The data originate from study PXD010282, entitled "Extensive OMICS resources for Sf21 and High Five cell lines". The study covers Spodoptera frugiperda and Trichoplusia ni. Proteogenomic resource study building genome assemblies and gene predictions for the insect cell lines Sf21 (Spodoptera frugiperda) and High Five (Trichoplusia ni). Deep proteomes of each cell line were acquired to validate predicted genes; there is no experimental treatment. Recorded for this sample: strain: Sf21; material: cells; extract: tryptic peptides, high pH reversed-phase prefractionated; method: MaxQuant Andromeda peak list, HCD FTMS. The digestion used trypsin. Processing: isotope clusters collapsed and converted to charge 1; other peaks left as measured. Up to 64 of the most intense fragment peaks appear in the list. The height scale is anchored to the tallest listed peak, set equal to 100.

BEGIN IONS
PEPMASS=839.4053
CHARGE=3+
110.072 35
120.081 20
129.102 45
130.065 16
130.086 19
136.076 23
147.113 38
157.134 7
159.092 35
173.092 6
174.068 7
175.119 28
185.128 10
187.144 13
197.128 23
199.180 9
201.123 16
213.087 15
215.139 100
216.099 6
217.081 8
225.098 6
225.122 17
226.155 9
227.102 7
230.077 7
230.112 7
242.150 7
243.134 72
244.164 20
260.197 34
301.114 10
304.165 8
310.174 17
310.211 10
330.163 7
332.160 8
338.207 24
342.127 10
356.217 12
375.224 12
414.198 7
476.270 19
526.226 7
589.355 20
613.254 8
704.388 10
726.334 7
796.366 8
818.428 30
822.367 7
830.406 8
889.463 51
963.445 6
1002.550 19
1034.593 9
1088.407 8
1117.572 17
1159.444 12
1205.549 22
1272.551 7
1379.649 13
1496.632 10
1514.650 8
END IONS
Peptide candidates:
1) ELIATSEHSTDNTDIANDLTDLK: 99%
Modified residues: none | Precursor mass error: +0.6 ppm | Intensity explained: 60% | Bond coverage: 12 of 22 | Observed mass: 2515.194 Da | Order taken from the database: E1-L2, A4-T13
Labelled peaks: 110.072 = immonium H | 129.102 = y1-H2O | 130.086 = y1-NH3 | 147.113 = y1 | 157.134 = internal-IA-CO | 173.092 = internal-AT | 185.128 = internal-IA | 215.139 = a2 | 216.099 = internal-NT | 217.081 = internal-SE | 225.098 = internal-HS | 225.122 = b2-H2O | 230.077 = internal-DN | 243.134 = b2 | 260.197 = y2 | 301.114 = internal-AND | 330.163 = internal-TDI | 338.207 = b3-H2O | 356.217 = b3 | 375.224 = y3 | 414.198 = internal-DIAN | 476.270 = y4 | 589.355 = y5 | 704.388 = y6 | 818.428 = y7 | 889.463 = y8 | 1002.550 = y9 | 1117.572 = y10 | 1514.650 = b14